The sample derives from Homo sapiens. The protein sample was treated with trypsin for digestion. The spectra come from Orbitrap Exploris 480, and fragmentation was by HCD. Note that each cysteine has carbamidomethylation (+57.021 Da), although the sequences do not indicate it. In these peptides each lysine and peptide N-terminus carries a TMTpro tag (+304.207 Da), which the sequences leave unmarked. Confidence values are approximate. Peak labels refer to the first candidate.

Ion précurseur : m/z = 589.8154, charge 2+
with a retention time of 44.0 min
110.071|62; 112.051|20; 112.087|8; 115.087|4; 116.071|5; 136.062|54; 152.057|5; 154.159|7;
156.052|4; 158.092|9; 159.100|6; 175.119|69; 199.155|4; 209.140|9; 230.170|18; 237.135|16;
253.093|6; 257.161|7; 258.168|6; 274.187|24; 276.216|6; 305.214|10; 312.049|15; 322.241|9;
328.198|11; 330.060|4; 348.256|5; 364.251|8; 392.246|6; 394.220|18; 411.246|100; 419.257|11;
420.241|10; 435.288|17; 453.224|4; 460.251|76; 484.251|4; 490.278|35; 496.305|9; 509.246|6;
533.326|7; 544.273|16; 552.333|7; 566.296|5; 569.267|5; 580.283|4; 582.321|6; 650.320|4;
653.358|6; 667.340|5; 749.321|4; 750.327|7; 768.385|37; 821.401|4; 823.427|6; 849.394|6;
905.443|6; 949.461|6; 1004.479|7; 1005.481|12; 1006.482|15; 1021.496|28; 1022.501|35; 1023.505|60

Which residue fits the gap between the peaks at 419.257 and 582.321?
The separation is 163.064, consistent with tyrosine (Y) at residue mass 163.063.

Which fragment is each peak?
y1 at 175.12 | y2 at 274.19 | y3 at 411.25 | b1 at 419.26 | b2 at 582.32 | b3 at 653.36 | b4 at 768.39 | b5 at 905.44 | b5++ at 453.22 | y1-NH3 at 158.09 | y2-NH3 at 257.16 | y3-NH3 at 394.22 | y4-NH3 at 509.25 | y5-NH3 at 580.28 | H immonium at 110.07 | R-NH3 immonium at 112.09 | intact tag at 305.21

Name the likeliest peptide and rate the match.
NYADHVR (confident, 99%)